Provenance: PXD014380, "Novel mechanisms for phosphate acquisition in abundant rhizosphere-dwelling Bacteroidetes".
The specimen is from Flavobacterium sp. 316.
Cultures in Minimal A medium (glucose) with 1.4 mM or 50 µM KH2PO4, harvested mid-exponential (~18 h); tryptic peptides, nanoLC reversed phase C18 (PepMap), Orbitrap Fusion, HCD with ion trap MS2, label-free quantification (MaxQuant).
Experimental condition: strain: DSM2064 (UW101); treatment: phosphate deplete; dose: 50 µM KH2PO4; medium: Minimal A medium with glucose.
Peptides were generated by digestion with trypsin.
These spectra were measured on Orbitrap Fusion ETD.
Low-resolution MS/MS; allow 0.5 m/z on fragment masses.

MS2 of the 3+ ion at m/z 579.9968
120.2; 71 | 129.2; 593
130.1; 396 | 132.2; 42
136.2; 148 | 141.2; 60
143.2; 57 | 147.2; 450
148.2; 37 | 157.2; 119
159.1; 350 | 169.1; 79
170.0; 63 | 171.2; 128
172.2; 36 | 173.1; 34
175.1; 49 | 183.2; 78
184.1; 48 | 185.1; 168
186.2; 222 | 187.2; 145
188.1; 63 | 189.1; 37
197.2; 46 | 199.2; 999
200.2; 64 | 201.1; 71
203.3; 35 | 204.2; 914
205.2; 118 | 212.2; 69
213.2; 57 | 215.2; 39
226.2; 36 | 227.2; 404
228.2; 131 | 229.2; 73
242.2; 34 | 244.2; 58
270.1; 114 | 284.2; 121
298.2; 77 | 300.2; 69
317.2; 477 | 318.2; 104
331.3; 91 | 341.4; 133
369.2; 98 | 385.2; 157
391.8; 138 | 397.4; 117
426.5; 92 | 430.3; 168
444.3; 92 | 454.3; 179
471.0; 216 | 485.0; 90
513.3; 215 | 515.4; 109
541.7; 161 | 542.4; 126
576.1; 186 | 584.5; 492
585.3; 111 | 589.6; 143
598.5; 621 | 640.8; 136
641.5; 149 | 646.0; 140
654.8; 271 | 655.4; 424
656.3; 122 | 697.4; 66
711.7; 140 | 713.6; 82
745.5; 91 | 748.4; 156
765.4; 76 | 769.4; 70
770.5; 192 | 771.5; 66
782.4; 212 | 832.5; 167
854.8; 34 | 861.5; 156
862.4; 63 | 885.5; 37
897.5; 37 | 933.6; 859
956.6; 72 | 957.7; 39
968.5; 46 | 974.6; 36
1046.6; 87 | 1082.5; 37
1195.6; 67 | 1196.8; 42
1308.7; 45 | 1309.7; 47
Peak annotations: y1 (147.2); y2 (204.2); y3 (317.2); y4 (430.3); y7 (713.6); y8 (770.5); y9 (956.6); b3 (385.2); b4 (513.3); b7 (782.4); b7²⁺ (391.8); b8 (968.5); b8²⁺ (485.0); b10 (1082.5); b10²⁺ (541.7); b11 (1195.6); b11²⁺ (598.5); b12 (1308.7); b12²⁺ (654.8); b13²⁺ (711.7); y1-H2O (129.2); y2-H2O (186.2); y3-NH3 (300.2); b2-NH3 (212.2); b7-NH3 (765.4); b12-H2O²⁺ (646.0); a2 (201.1); W immonium (159.1); y8 isotope (771.5); y9 isotope (957.7); b11 isotope (1196.8)
Leading candidate: NNRKPGDWGGIIILGK
Est. probability: 0.99
Also possible: nothing close
PTMs: none
Intensity explained: 40%
Bond coverage: 11 of 15
Precursor neutral mass: 1736.969 Da
Termini: one end was not made by the enzyme
Order not fixed by the main ion series: N1-R3, P5-D7